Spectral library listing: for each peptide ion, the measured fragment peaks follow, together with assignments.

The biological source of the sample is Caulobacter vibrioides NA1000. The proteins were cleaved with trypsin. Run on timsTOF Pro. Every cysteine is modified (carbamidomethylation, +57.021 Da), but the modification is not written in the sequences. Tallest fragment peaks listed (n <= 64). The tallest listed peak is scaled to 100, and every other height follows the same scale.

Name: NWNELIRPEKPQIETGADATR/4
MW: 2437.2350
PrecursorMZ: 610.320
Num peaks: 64
239.081 4
256.108 6
273.134 14 a2+
284.103 4 b2-NH3+
301.129 4 b2+
347.203 16 y3+
357.177 4 internal NEL
462.231 14 y4+
533.270 11 y5+
570.282 8
590.290 33 y6+
594.324 4
624.384 4
626.364 5
691.337 56 y7+
802.368 8 y8-H2O+
820.381 46 y8+
848.495 6
852.459 5
869.487 4
892.150 5
933.464 22 y9+
948.021 4 y17++
980.555 10
1061.523 6 y10+
1091.587 5
1135.559 4 b9-NH3+
1141.550 5 y11-NH3+
1158.578 24 y11+
1205.667 4
1286.670 5 y12+
1290.753 4
1317.747 4
1357.664 5
1415.071 6
1471.743 6
1512.770 7 y14+
1556.829 9
1651.841 5 y15-NH3+
1668.866 11 y15+
1762.930 5
1781.954 6 y16+
1791.932 4
1895.037 7 y17+
1895.045 14
2006.065 8 y18-H2O+
2024.084 33 y18+
2034.070 6
2103.074 9
2120.101 17 y19-H2O+
2138.128 100 y19+
2147.095 13
2164.105 15
2205.129 18
2258.132 5
2275.117 11
2289.152 7
2307.186 16 y20-NH3+
2317.177 7
2324.206 21 y20+
2334.188 39
2386.182 4
2403.197 19
2421.228 6
How sure: 0.99

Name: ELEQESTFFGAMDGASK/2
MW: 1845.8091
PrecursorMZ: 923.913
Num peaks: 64
253.087 10
258.115 12
259.108 11
354.165 16 b3-H2O+
362.207 23 y4+
370.126 14
371.191 32 internal LEQ
372.177 46 b3+
373.201 12
389.207 14
421.186 16
439.184 10
439.199 13
454.235 10
456.174 18
464.214 13
472.223 11
477.231 62 y5+
482.229 20 b4-H2O+
500.238 27 b4+
500.293 10
538.253 14
540.189 11
571.236 13
583.271 20
590.228 10
600.770 9 y12-H2O++
604.310 16
608.271 51 y6+
610.276 15
611.277 47
613.254 26
613.282 12
629.279 47 b5+
660.318 10
679.304 33 y7+
716.318 21 b6+
729.328 15 y14-H2O++
729.805 10
729.840 10
734.394 10
736.329 100 y8+
763.320 30
781.341 59
799.341 12 b7-H2O+
802.849 11 y15++
803.362 45
883.397 88 y9+
910.370 13
915.817 10
917.415 20
917.903 10
926.426 50
946.428 18
1030.466 60 y10+
1030.493 10
1131.513 12 y11+
1132.511 15 y11+ 13C
1218.549 46 y12+
1349.582 14
1771.849 22
1790.811 97
1846.972 38
1848.828 44
How sure: 0.99

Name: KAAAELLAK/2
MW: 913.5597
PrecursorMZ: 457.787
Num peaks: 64
199.152 5
255.623 6
271.175 5 b3+
272.125 18 internal AAE
283.141 6
298.139 13
314.177 21
316.172 6
331.229 15 y3+
338.205 7 internal ELL-H2O
339.202 5
340.708 8 b7-NH3++
343.164 9
344.168 9
356.218 5 internal ELL
362.830 7
369.180 6
382.284 5
385.207 47 internal AAEL
389.251 6
403.227 9
413.203 9
427.254 25 internal AELL
436.775 5
438.234 10
441.294 7
442.206 5
442.229 6
444.319 13 y4+
449.254 5
449.274 46 prec-NH3++
452.132 6
454.158 6
454.222 10 b5-NH3+
455.292 5
467.237 5
470.256 29
470.299 23
496.267 5
498.296 19
540.253 5
540.309 6
541.330 8
555.353 5 y5-H2O+
556.335 13 y5-NH3+
557.347 24
567.311 15 b6-NH3+
569.336 28
584.339 37 b6+
643.321 5
644.400 42 y6+
652.401 14
669.441 8
672.412 16
677.383 8
680.398 7 b7-NH3+
697.419 15 b7+
715.432 100 y7+
768.458 8 b8+
772.399 5
786.473 93 y8+
796.451 6
914.459 10
914.571 78
How sure: 0.99